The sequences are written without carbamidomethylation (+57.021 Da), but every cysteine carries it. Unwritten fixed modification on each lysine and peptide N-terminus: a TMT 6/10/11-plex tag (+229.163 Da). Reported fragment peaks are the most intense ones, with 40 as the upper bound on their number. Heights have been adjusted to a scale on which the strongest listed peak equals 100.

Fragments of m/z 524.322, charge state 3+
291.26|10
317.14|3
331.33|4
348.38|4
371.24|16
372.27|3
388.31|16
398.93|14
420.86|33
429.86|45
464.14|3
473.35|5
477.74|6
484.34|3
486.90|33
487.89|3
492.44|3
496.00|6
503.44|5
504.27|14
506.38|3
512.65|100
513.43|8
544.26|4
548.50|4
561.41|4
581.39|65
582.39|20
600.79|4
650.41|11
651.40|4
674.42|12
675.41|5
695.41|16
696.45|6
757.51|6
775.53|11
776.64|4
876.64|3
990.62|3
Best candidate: ALFLTTNPIPVR
Chance of being right: 99%
Formula: C71[13C]4H124N17[15N]O18; Calculated mass: 1569.9446 Da; Intensity explained: 59%; Backbone bonds with an ion: 7 of 11; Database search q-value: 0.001; Protein match: 4-hydroxy-tetrahydrodipicolinate synthase (dapA, Q31M42); Location: 248-259; Protein's organism: Synechococcus elongatus; Precursor neutral mass: 1569.944 Da
Fragment annotation: 581.39 is y5, 429.86 is b6-H2O^2, 486.90 is b7-H2O^2, 582.39 is y5 iso1, 371.24 is y3, 695.41 is y6, 388.31 is b5^2, 398.93 is y7^2, 674.42 is b4, 775.53 is b5, 291.26 is y5^2, 757.51 is b5-H2O, 696.45 is y6 iso1, 496.00 is b7^2, 675.41 is b4 iso1, 600.79 is b9^2, 348.38 is y6^2, 561.41 is b3, 776.64 is b5 iso1, 990.62 is b7, 372.27 is y3 iso1, 484.34 is y4, 876.64 is b6

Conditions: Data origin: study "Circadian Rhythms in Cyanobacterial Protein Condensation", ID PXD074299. Organism(s): Synechococcus elongatus PCC 7942 = FACHB-805. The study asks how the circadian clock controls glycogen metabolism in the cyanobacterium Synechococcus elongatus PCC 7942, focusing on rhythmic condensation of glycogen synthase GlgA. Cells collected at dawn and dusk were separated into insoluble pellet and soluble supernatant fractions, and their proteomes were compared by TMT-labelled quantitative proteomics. Conditions of this sample: strain: PCC 7942; time: dusk; extract: soluble supernatant fraction. The digesting enzyme was trypsin. Fragment spectra were generated by CID and measured on Orbitrap Fusion Lumos. Fragment m/z values are accurate only to about 0.5.